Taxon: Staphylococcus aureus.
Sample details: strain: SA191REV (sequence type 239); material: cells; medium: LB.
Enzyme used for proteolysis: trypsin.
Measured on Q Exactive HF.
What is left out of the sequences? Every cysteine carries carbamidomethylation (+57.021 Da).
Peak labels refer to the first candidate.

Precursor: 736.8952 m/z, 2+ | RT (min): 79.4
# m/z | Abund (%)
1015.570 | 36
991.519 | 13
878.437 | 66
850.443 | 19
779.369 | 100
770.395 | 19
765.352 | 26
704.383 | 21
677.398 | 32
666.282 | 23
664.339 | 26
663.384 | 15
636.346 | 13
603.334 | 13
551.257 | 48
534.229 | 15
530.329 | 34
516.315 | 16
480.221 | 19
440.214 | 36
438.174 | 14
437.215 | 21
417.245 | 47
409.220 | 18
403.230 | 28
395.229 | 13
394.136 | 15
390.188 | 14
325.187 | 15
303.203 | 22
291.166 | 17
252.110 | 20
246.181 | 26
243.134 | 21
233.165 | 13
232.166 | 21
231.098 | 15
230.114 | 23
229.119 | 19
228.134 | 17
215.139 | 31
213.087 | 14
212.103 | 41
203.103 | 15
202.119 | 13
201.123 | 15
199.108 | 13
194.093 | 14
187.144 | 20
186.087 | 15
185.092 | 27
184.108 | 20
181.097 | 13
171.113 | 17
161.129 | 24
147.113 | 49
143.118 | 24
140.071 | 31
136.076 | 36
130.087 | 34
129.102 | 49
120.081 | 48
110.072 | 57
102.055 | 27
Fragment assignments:
m/z 147.113: y(1) +K
m/z 246.181: y(2) +V
m/z 603.334: y(5) +LED
m/z 704.383: y(6) +T
m/z 1015.570: y(9) +PTL
m/z 230.114: b(2) +QT
m/z 129.102: y(1)-H2O
m/z 130.087: y(1)-NH3
m/z 212.103: b(2)-H2O
m/z 213.087: b(2)-NH3
m/z 325.187: b(3)-H2O
m/z 440.214: b(4)-H2O
m/z 202.119: a(2)
m/z 102.055: Imm-E
Ranked matches:
* QTIDPTLTLEDVK [secure, 99%]
Mods: none | Chemical formula: C64H109N15O24 | Calculated monoisotopic mass: 1471.7770 Da | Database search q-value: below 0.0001 | From protein: RNA polymerase sigma factor SigA (sigA, P0A0I8) | Protein positions: 11-23 | Species: Staphylococcus aureus | Measured neutral mass: 1471.776 Da | Order taken from the database: Q1-T2, I3-D4, P5-L7, L9-D11
Looks chimeric with: LGEHNIDVLEGNEQFINAAK (3+, m/z 737.71): b(2) 171.113, y(4) 403.230, b(4) 437.215, y(5) 516.315, b(5) 551.257, y(6) 663.384, b(6) 664.339, b(7) 779.369, b(8) 878.437, b(9) 991.519